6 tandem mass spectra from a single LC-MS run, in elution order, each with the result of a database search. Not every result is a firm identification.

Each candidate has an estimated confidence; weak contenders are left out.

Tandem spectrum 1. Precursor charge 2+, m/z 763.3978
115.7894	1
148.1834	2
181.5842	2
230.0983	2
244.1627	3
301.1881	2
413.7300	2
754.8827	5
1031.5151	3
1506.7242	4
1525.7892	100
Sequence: AGQSVRFDVHQGPK
Estimated confidence: 60%
Close rivals: none found
Interpreted peaks: y2+ (244.1627); y3+ (301.1881); p-NH3++ (754.8827); p+ (1525.7892)

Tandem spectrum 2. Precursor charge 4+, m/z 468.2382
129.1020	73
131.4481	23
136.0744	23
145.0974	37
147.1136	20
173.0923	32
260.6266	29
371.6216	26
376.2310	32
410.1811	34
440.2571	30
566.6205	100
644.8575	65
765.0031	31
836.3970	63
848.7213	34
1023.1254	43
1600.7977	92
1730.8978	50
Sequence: ATPPKLEDKAPDSPEM(ox)K
Estimated confidence: 90%
Close rivals: none found
Interpreted peaks: y1-H2O+ (129.1020); a2+ (145.0974); y1+ (147.1136); b2+ (173.0923); y4++ (260.6266); y7++ (410.1811); y15+++ (566.6205); y14+ (1600.7977)

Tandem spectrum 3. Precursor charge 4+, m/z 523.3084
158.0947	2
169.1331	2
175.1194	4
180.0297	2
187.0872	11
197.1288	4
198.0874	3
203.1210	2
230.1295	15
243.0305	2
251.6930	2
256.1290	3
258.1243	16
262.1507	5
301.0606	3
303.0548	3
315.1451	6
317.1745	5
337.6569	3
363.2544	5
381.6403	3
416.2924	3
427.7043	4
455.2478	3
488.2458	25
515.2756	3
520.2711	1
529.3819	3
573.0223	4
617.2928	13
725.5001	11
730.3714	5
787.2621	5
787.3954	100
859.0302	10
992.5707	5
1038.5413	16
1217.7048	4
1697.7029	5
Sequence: GSASAPVVRVPTNEPVIIKR
Estimated confidence: 90%
Close rivals: none found
Interpreted peaks: y1-NH3+ (158.0947); y1+ (175.1194); b3-H2O+ (198.0874); y6++ (363.2544); y3+ (416.2924); y4+ (529.3819); y15+++ (573.0223); y6+ (725.5001); y15++ (859.0302)
Probably co-isolated: AWGLEPESR, charge 2, m/z 522.76; its peaks: b2+ (258.1243); y2+ (262.1507); b3+ (315.1451); y4+ (488.2458); y5+ (617.2928); y6+ (730.3714); y7+ (787.3954)

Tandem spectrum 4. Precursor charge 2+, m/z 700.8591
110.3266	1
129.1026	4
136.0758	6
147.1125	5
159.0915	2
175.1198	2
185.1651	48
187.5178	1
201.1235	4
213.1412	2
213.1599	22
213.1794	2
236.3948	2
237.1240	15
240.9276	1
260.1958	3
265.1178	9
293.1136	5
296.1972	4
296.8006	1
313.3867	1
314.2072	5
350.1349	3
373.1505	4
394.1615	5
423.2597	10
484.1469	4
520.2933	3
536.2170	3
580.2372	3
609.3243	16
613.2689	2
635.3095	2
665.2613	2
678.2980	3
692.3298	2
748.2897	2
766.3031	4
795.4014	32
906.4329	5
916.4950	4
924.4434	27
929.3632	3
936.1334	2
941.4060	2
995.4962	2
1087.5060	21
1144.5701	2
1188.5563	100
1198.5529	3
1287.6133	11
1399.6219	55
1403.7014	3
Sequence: IVTYEWGEYLK
Estimated confidence: 99%
Close rivals: none found
Interpreted peaks: y1-H2O+ (129.1026); imm(Y) (136.0758); y1+ (147.1125); imm(W) (159.0915); a2+ (185.1651); VT internal (201.1235); b2+ (213.1599); TY-CO internal (237.1240); y2+ (260.1958); TY internal (265.1178); YE internal (293.1136); b3-H2O+ (296.1972); b3+ (314.2072); GEY internal (350.1349); EWG internal (373.1505); TYE internal (394.1615); y3+ (423.2597); YEWG internal (536.2170); TYEW internal (580.2372); y5+ (609.3243); y10-H2O++ (635.3095); y6+ (795.4014); y7-H2O+ (906.4329); y7+ (924.4434); y8+ (1087.5060); y9+ (1188.5563); y10+ (1287.6133)

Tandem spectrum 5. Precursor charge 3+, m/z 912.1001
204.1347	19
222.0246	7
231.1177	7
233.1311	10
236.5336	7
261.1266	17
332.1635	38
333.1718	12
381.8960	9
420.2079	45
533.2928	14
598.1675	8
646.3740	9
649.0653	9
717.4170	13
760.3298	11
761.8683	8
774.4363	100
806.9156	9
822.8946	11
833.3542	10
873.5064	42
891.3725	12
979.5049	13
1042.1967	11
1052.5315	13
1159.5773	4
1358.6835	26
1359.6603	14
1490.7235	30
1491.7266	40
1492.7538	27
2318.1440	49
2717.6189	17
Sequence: ATGMDVNAMLSGPMGGDQQVGALISEGK
Estimated confidence: 90%
Close rivals: none found
Interpreted peaks: y2+ (204.1347); MLS internal (332.1635); y3+ (333.1718); y4+ (420.2079); y5+ (533.2928); y6+ (646.3740); y7+ (717.4170); b8+ (760.3298); y8+ (774.4363); y9+ (873.5064); b9+ (891.3725); y14+ (1358.6835)

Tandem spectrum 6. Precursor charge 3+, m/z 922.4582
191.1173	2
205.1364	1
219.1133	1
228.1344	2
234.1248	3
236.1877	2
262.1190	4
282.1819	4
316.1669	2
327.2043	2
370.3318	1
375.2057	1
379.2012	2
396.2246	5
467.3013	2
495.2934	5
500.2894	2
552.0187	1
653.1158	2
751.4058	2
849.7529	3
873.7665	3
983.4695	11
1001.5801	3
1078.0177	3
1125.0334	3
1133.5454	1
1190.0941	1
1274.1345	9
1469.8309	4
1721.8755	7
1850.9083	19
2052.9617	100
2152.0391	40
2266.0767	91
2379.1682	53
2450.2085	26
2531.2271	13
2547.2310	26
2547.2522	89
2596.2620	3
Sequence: FAPALNVSDEEIATGLDRFALAC(cam)ER
Estimated confidence: 90%
Close rivals: none found
Interpreted peaks: a2+ (191.1173); b2+ (219.1133); LN internal (228.1344); PAL internal (282.1819); b3+ (316.1669); LNV internal (327.2043); PALN internal (396.2246); PALNV internal (495.2934); b5+ (500.2894); y23+++ (849.7529); y17++ (983.4695); y20-NH3++ (1125.0334); y20++ (1133.5454); y21++ (1190.0941); y23++ (1274.1345); y15+ (1721.8755); y16+ (1850.9083); y18+ (2052.9617); y19+ (2152.0391); y20+ (2266.0767); y21+ (2379.1682); y22+ (2450.2085); y23+ (2547.2522)

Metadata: Sample species: Salmonella enterica subsp. enterica serovar Typhimurium str. 14028S. The study examines how Salmonella Typhimurium adapts its proteome to growth outside the host, combining nutrient-rich (LB) or minimal (PCN) medium with growth temperatures from 8 °C to 37 °C. Whole-cell lysates of wild-type cultures at late-log phase were analysed by label-free quantification, with three biological replicates per condition. Each lower temperature was compared with 37 °C in the same medium. The sample: strain: 14028s (NCTC 12023); genotype: wild type; material: whole cell lysate; treatment: growth temperature 20 °C; medium: LB medium. Protease for the digest: trypsin. Instrument = Q Exactive.